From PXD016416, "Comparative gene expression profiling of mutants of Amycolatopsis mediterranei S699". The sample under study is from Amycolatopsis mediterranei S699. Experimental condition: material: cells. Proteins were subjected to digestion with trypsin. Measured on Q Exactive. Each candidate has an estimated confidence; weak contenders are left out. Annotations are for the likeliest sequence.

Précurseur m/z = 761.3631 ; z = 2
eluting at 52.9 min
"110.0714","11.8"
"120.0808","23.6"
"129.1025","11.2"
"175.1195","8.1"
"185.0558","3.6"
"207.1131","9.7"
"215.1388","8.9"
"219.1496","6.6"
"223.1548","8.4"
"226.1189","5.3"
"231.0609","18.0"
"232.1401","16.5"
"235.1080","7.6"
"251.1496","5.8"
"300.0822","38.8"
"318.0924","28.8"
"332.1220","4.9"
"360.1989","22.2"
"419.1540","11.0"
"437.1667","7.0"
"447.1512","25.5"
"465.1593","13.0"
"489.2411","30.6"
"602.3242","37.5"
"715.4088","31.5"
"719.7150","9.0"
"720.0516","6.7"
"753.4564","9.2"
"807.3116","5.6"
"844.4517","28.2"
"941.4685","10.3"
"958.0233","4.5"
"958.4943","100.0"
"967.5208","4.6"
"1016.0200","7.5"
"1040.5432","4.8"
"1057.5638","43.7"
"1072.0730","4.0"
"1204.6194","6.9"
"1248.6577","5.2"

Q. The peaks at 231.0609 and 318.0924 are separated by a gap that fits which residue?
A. The gap comes to 87.0315. The residue that fits is serine (S), residue mass 87.0320.

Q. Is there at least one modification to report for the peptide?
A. Negative.

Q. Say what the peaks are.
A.
- y1, 175.1195
- y2, 232.1401
- y3, 360.1989
- y4, 489.2411
- y5, 602.3242
- y6, 715.4088
- y7, 844.4517
- y8, 958.4943
- y9, 1057.5638
- b2, 231.0609
- b3, 318.0924
- b4, 465.1593
- b7, 807.3116
- y8-NH3, 941.4685
- y9-NH3, 1040.5432
- b3-H2O, 300.0822
- b4-H2O, 447.1512
- a4, 437.1667
- internal-SF-CO, 207.1131
- internal-SF, 235.1080
- imm. F, 120.0808

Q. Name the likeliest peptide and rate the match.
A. DDSFVNELLEQGR
Confidence: 0.99

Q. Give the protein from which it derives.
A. Serine/threonine protein phosphatase PstP (RAM_00275, A0A9R0U4L3), residues 132 to 144.